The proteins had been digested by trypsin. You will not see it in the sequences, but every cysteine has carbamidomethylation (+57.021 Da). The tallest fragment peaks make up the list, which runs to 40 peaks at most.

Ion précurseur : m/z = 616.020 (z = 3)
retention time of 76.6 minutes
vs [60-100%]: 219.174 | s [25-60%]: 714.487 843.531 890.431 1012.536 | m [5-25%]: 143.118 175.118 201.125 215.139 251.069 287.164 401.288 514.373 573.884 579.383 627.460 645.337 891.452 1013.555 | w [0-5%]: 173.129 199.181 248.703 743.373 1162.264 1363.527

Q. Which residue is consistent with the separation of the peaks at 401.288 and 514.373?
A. Gap of 113.085 observed, consistent with residue mass 113.084 for leucine or isoleucine (L/I).

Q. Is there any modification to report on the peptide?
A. No, none to report.

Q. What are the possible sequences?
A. LRYPDSTGLESLLLLR, probability 0.99

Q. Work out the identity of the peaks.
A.
890.431	b8
843.531	y7
714.487	y6
514.373	y4
175.118	y1
401.288	y3
645.337	b5
627.460	y5

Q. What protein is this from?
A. ALS2 C-terminal-like protein (ALS2CL, Q60I27), residues 75 to 90.

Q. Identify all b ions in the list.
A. b5 and b8.